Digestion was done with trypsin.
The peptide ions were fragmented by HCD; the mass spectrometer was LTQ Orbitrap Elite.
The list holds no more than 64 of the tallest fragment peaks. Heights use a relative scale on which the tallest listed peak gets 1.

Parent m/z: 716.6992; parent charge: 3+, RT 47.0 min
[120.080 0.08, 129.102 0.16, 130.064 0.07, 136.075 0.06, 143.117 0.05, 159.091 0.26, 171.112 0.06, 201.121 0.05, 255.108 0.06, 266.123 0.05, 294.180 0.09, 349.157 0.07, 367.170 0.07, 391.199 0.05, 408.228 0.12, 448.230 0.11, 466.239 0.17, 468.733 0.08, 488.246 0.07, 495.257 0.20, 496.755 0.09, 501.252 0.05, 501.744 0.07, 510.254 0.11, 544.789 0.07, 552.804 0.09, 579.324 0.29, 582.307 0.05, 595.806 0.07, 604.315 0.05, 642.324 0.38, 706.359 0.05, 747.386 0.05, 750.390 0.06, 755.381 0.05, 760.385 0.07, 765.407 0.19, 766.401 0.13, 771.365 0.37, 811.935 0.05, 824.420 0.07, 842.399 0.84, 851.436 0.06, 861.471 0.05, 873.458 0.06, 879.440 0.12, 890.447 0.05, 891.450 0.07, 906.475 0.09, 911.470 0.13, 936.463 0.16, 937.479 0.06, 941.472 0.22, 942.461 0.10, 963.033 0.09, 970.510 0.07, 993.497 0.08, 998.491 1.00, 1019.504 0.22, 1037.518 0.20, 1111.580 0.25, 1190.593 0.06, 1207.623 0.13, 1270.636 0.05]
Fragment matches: imm(F) 120.080; y1-H2O 129.102; internal-LG-CO 143.117; imm(W) 159.091; internal-LG 171.112; internal-TV 201.121; b3 266.123; y2 294.180; b4-H2O 349.157; b4 367.170; y3-NH3 391.199; y3 408.228; b5-H2O 448.230; b5 466.239; b9++ 468.733; y4 495.257; b10-H2O++ 510.254; b6 579.324; b12-NH3++ 595.806; b12++ 604.315; y5 642.324; b7-H2O 747.386; b7 765.407; y6 771.365; y7 842.399; b8 879.440; y16++ 891.450; b9 936.463; y8 941.472; y9 998.491; b10-H2O 1019.504; b10 1037.518; y10 1111.580; b12-NH3 1190.593; b12 1207.623
Plausible peptides:
1. GAHTVLWNGTLGVAEFSNFK, probability 0.99
PTMs: none
Monoisotopic mass: 2147.0800 Da
Mass error: -2.0 ppm
Matched intensity: 76%
Cleavages seen: 16 of 19
Neutral mass: 2147.076 Da